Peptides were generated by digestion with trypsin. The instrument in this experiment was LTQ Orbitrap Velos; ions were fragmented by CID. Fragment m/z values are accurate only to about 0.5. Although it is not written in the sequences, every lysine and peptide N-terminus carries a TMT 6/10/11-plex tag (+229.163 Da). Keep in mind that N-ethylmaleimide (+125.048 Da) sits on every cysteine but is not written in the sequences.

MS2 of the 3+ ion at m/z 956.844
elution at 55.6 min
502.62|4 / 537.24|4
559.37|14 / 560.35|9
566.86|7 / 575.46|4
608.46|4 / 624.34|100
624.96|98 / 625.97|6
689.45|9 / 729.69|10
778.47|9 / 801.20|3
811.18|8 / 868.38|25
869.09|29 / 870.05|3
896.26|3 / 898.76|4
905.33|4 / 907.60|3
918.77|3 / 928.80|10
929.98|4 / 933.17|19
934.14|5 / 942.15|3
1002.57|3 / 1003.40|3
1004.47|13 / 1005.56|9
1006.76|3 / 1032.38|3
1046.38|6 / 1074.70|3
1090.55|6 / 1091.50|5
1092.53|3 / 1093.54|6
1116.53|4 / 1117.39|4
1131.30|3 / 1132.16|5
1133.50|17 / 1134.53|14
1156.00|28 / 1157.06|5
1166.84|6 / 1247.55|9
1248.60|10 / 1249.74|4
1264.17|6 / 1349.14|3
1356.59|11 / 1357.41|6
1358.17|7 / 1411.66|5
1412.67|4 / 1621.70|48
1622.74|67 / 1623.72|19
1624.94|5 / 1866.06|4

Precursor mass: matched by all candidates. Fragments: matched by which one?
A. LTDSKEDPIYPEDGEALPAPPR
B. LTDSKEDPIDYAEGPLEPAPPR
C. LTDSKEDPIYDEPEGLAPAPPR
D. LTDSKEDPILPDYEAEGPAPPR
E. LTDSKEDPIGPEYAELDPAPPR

Which one? C, LTDSKEDPIYDEPEGLAPAPPR. Matches (b and y ions) = 21 for A, 19 for B, 28 for C, 17 for D and 17 for E.

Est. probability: 99%
Explained peaks: 537.24 [y5] | 559.37 [b3] | 566.86 [b6 2+] | 608.46 [y6] | 624.34 [b7 2+] | 624.96 [y12 2+] | 729.69 [b9 2+] | 778.47 [y8] | 811.18 [b10 2+ or y15 2+] | 868.38 [b11 2+] | 869.09 [y16 2+] | 907.60 [y9] | 933.17 [b12 2+] | 1003.40 [b5] | 1004.47 [y10] | 1005.56 [y10 13C] | 1074.70 [b15 2+] | 1116.53 [y11-NH3] | 1131.30 [b16 2+] | 1133.50 [y11] | 1134.53 [y11 13C] | 1156.00 [y19 2+] | 1166.84 [b17 2+] | 1247.55 [b7] | 1248.60 [y12] | 1249.74 [y12 13C] | 1411.66 [y13] | 1412.67 [y13 13C] | 1621.70 [y15]